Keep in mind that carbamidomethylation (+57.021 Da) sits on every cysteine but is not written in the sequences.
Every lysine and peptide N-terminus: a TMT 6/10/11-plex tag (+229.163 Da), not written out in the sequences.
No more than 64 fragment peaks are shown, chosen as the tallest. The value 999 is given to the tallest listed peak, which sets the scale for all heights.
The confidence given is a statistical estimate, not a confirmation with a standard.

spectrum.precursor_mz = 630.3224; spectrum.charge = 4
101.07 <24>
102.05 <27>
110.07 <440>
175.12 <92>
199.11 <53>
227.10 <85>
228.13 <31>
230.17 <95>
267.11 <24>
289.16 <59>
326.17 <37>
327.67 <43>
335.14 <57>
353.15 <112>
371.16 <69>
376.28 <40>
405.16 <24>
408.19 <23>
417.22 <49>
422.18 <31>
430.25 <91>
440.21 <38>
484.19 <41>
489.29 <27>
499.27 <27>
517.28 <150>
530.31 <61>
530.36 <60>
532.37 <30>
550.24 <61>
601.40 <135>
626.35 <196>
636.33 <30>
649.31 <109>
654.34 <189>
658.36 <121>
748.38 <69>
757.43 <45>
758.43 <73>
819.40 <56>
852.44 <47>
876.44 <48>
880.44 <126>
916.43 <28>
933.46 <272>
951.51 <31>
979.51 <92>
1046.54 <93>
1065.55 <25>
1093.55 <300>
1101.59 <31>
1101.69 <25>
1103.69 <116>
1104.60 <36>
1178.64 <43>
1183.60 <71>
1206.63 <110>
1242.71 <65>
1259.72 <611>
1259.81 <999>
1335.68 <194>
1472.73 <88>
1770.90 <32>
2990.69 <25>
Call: AESHPEVNIEHLGQVVQCSR (prob. 0.99)
Molecular formula: C103[13C]4H173N32[15N]O35S
Monoisotopic mass: 2517.2597 Da
Precursor error: +0.3 ppm
Share of listed intensity explained: 55%
Bond coverage: 16 of 19
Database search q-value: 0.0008
Protein: Mucin-5AC (MUC5AC, P98088)
Marked peaks: 175.12: y1 +R; 422.18: y3 +CS; 550.24: y4 +Q; 649.31: y5 +V; 748.38: y6 +V; 876.44: y7 +Q; 933.46: y8 +G; 1046.54: y9 +L; 1183.60: y10 +H; 430.25: b2 +AE; 517.28: b3 +S; 654.34: b4 +H; 327.67: b4^2; 880.44: b6 +PE; 979.51: b7 +V; 1093.55: b8 +N; 1206.63: b9 +I; 1335.68: b10 +E; 1472.73: b11 +H; 1770.90: b14 +LGQ; 405.16: y3-17; 267.11: y4-17^2; 916.43: y8-17; 499.27: b3-18; 636.33: b4-18; 489.29: a3; 626.35: a4; 852.44: a6; 951.51: a7; 1065.55: a8; 1178.64: a9; 199.11: PE-28 internal; 227.10: PE internal; 228.13: NI internal; 326.17: PEV internal; 440.21: PEVN internal; 101.07: Imm-Q; 102.05: Imm-E; 110.07: Imm-H; 230.17: whole tag

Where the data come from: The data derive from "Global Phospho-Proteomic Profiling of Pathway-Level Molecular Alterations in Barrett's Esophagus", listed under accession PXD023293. The sample was obtained from Homo sapiens. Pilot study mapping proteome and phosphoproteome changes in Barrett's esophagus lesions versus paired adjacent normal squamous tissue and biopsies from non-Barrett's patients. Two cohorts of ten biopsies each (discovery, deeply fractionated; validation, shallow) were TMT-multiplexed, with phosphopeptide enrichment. Enzyme used for proteolysis: trypsin. Mass spectrometer used: Q Exactive HF-X. Charge deconvolution was applied to those fragments whose charge was readable.